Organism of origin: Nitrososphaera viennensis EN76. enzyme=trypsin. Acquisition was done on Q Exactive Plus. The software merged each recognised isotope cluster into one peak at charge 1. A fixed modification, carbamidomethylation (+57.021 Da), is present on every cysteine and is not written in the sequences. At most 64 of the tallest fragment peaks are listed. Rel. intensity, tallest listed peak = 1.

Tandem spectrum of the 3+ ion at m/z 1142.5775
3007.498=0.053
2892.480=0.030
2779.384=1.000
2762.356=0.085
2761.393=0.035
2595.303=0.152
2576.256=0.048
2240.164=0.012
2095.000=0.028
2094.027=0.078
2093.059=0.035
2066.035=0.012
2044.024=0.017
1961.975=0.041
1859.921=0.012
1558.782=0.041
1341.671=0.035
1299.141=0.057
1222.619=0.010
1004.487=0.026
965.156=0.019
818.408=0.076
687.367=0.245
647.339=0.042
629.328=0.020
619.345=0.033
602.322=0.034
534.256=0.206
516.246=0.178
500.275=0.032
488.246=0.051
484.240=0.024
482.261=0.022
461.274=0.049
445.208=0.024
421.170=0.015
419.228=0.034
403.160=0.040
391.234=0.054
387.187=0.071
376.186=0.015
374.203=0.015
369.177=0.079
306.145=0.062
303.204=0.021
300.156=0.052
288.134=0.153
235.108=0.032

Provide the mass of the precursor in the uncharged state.
3424.711 Da, which is the difference m/z − 1.00728 multiplied by 3.

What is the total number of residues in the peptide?
Number of residues: 33.

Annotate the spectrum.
{"y3": 303.20, "y5": 461.27, "y7": 687.37, "y8": 818.41, "y9": 1004.49, "y14": 1558.78, "y17": 1859.92, "y19": 2044.02, "y21": 2240.16, "y25": 2595.30, "y26++": 1341.67, "y27": 2779.38, "y28": 2892.48, "y29": 3007.50, "b2": 235.11, "b3": 306.15, "b4": 419.23, "b5": 534.26, "b6": 647.34, "y27-H2O": 2761.39, "y27-NH3": 2762.36, "b3-H2O": 288.13, "b5-H2O": 516.25, "b6-H2O": 629.33, "a4": 391.23, "a6": 619.35, "int AID": 300.16, "int SAID": 387.19, "int PESAV": 484.24}

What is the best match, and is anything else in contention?
FSAIDIPSPNSGPVALSVDRNGNLWMPESAVGK (prob. 99%)

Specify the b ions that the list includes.
b2, b3, b4, b5 and b6.